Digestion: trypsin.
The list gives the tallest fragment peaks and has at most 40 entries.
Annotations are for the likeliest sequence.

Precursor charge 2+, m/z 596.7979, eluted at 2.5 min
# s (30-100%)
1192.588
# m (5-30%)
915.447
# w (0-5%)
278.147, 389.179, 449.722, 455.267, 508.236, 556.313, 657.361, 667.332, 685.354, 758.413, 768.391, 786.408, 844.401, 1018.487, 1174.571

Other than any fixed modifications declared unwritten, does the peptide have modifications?
The answer is no.

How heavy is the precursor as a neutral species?
By the relation M = (m/z − 1.00728) × 2, M is 1191.581 Da.

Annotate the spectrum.
y2 278.147 | y4 508.236 | b5 455.267 | b6 556.313 | b7 685.354 | b8 786.408 | b9 915.447 | y3-18 389.179 | y10-18 1018.487 | b8-18 768.391 | a7 657.361 | precursor 1192.588

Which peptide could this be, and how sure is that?
RVGAATETEMK
Chance of being right: 0.99

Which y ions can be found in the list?
y2 and y4.